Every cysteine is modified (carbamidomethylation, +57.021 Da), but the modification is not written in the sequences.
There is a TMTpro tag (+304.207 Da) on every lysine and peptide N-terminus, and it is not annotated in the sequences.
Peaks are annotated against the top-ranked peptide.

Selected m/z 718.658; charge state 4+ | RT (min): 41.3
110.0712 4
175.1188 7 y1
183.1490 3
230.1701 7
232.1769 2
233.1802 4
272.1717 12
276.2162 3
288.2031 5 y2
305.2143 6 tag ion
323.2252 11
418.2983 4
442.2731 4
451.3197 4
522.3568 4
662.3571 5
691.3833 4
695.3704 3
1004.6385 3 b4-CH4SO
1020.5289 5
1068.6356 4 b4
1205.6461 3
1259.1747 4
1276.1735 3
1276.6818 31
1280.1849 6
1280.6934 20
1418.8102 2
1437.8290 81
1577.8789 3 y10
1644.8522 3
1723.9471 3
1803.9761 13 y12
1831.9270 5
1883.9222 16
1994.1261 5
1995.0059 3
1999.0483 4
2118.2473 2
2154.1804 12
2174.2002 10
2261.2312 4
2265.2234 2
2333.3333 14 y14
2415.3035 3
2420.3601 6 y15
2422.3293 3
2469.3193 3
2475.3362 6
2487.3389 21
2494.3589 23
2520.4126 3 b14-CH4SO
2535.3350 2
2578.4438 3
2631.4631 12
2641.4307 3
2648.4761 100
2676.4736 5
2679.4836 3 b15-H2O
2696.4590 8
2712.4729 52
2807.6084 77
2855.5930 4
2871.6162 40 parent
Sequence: M[Oxidation]SPKPELTEEQKQEIR
Estimated probability: 90%
Modifications: oxidation on M1
Chemical formula: C106[13C]21H214N26[15N]6O39S
Taxon: Rattus norvegicus

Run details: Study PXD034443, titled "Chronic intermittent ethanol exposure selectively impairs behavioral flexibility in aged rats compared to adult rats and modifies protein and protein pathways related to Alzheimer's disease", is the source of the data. Sample from Rattus norvegicus. Recorded for this sample: material: hippocampus; time: aged (70 weeks old at start); tmt mix: ethanol gavage and water gavage rats; fraction: 24. Proteolytic enzyme: trypsin. Which instrument? Q Exactive HF.